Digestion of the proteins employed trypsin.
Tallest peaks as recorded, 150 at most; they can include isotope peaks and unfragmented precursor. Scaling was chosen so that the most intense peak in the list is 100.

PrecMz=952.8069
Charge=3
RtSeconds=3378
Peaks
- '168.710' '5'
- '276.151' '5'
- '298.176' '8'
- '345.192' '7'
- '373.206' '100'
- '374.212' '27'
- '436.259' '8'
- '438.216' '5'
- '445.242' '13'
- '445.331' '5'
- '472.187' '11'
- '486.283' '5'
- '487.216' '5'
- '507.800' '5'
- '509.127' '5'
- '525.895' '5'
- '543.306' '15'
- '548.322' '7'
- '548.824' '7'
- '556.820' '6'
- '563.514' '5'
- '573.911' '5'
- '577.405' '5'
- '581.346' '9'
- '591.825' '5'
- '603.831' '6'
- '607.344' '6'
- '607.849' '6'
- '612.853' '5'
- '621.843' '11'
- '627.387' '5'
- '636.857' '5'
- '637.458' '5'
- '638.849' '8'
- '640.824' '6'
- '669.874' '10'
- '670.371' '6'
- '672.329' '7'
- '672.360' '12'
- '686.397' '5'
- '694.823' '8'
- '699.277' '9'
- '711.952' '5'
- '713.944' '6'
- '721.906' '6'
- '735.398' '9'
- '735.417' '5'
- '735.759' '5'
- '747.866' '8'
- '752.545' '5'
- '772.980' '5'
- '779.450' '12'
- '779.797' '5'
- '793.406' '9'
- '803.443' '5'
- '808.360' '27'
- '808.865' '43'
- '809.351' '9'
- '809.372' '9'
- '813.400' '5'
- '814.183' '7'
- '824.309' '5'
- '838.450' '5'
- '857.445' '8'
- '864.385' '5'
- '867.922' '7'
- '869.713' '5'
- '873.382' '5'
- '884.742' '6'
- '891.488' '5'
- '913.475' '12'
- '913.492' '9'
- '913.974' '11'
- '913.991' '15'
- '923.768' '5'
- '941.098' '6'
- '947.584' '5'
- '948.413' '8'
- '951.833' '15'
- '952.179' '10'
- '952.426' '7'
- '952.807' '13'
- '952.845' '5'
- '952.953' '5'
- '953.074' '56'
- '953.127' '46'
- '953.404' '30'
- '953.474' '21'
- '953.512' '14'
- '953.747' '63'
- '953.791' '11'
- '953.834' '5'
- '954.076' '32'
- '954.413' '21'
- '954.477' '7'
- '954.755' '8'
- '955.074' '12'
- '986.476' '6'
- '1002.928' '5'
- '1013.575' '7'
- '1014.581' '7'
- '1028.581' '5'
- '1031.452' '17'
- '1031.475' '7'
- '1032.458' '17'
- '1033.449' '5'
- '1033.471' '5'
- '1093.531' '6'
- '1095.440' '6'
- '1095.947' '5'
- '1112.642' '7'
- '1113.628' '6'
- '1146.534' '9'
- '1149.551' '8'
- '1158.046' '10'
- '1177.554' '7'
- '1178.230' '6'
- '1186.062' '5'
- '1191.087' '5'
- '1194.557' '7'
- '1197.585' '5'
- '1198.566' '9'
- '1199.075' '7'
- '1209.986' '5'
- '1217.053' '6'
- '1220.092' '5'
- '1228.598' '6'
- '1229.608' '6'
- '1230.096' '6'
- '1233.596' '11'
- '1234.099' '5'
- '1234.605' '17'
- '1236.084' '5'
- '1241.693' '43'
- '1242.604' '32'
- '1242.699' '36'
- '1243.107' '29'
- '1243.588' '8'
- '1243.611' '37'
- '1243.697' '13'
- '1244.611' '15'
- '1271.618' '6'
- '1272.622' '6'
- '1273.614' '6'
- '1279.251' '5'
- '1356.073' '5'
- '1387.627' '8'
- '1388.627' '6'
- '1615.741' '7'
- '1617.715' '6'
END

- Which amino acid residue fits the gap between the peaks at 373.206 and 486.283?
  Spacing 113.077 -> leucine or isoleucine (L/I), residue mass 113.084.

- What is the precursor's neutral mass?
  Using (m/z − 1.00728) × 3, the mass is 2855.399 Da.

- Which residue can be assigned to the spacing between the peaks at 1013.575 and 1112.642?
  gap=99.067; residue=valine (V); residue mass=99.068

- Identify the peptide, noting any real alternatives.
  LTTFPRPVTVEPMDQLDDEEGLPEK, very strong

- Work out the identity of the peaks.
  276.15 [y2], 373.21 [y3], 486.28 [y4], 543.31 [y5], 672.36 [y6], 1031.45 [y9], 1387.63 [y12], 1615.74 [y14], 808.36 [y14(2+)], 1197.59 [y21(2+)], 1013.58 [b9], 1112.64 [b10], 556.82 [b10(2+)], 1241.69 [b11], 669.87 [b12(2+)], 735.40 [b13(2+)], 913.48 [b16(2+)], 1186.06 [b21(2+)], 1242.60 [b22(2+)], 864.39 [y15-17(2+)], 298.18 [b3-18], 445.24 [b4-18], 548.32 [b10-17(2+)], 1177.55 [b21-17(2+)], 1233.60 [b22-18(2+)], 952.81 [precursor(3+)], 472.19 [int. PMDQ], 374.21 [y3 M+1], 548.82 [b10-17(2+) M+1], 670.37 [b12(2+) M+1], 808.87 [y14(2+) M+1], 809.37 [y14(2+) M+2], 913.97 [b16(2+) M+1], 1014.58 [b9 M+1], 1032.46 [y9 M+1], 1234.10 [b22-18(2+) M+1], 1242.70 [b11 M+1], 1243.11 [b22(2+) M+1], 1243.61 [b22(2+) M+2], 1388.63 [y12 M+1]

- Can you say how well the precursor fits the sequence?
  That is an error of +3.1 ppm, since the calculated m/z is 952.8039.

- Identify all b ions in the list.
  b9, b10, b11, b12, b13, b16, b21 and b22.